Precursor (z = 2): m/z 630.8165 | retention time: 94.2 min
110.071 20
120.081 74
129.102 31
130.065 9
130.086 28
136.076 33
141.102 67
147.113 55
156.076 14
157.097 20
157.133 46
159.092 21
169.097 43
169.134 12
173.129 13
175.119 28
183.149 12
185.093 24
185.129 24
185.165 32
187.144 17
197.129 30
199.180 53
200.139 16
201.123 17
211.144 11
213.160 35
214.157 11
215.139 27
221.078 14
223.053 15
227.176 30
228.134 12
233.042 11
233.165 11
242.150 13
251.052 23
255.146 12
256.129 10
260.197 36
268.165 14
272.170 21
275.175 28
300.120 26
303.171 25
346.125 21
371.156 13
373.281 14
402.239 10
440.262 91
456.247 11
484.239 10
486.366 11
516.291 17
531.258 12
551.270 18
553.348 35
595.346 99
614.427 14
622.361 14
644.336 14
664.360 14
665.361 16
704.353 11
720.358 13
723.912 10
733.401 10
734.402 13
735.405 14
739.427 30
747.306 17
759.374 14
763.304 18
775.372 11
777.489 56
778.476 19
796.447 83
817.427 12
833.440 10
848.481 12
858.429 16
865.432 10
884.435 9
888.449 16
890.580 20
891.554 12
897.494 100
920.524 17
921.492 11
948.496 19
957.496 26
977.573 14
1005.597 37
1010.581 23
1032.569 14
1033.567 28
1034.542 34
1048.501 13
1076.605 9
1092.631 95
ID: C(mmts)TITGWIPAPR
Match confidence: 0.99
Formula: C56H89N15O14S2; Mass error: +2.3 ppm; Explained intensity: 21%; Bonds covered: 8 of 10; Protein: Complement factor H (Cfh, Q91YB6); Residues the ladder does not order: C1-T2, P8-A9
Fragment assignments:
175.119 → y1
272.170 → y2
440.262 → y4
553.348 → y5
739.427 → y6
796.447 → y7
897.494 → y8
1010.581 → y9
251.052 → b2
255.146 → y2-NH3
233.042 → b2-H2O
346.125 → b3-H2O
159.092 → imm(W)

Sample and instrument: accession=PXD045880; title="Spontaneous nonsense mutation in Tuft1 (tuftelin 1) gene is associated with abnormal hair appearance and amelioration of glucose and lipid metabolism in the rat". Species of origin: Rattus norvegicus. The sample: strain: BXH6 recombinant inbred; material: liver; genotype: Tuft1 nonsense mutant. The digest was prepared with trypsin. Acquired on Orbitrap Exploris 480 with HCD.